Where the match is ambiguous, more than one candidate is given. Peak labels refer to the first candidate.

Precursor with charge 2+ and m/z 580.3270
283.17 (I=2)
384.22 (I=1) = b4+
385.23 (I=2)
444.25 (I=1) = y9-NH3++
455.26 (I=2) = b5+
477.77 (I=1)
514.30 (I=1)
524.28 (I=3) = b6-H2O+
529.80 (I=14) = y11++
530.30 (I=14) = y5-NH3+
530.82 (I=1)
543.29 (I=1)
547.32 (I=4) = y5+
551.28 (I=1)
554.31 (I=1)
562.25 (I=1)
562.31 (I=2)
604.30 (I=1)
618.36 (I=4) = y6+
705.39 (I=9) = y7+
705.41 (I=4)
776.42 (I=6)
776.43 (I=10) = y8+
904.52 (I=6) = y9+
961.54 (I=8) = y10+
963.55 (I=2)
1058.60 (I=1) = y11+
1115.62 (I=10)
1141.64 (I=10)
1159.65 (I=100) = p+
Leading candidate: TPGKASAGTITR (confidence 99%)
PTMs: none; Molecular formula: C48H86N16O17; Monoisotopic mass: 1158.6357 Da; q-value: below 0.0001; Stretches of unproven order: G8-R12

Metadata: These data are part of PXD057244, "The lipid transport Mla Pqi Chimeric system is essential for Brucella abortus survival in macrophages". The biological material was derived from Brucella abortus. Conditions of this sample: material: cell lysate; extract: Strep-tag affinity pull-down of MpcA (MagStrep XT beads). Cleavage enzyme: trypsin. Acquisition instrument: timsTOF Pro.